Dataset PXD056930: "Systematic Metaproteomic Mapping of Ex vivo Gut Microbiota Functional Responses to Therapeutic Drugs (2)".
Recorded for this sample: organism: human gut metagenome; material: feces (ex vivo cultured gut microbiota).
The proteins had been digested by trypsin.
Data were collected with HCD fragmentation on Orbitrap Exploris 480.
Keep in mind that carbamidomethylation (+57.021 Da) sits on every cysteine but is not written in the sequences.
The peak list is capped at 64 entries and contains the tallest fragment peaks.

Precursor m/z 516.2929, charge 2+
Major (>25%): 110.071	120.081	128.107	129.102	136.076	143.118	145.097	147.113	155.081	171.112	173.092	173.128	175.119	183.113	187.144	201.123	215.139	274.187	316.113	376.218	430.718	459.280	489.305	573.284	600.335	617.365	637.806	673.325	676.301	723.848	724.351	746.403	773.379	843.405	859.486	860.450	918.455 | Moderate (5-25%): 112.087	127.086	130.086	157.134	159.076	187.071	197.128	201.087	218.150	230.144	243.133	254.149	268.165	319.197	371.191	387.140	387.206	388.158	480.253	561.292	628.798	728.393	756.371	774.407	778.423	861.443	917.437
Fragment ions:
  147.113 y1
  218.150 y2
  319.197 y3
  376.218 y4
  489.305 y5
  617.365 y6
  746.403 y7
  859.486 y8
  173.092 b2
  129.102 y1-H2O
  130.086 y1-NH3
  201.123 y2-NH3
  600.335 y6-NH3
  728.393 y7-H2O
  155.081 b2-H2O
  268.165 b3-H2O
  145.097 a2
  371.191 int. LEQ
Call: ATLEQLGTAK, probability 0.99
Formula: C44H78N12O16 | Error: +5.2 ppm | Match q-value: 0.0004 | Residues whose order the peaks leave open: A1-T2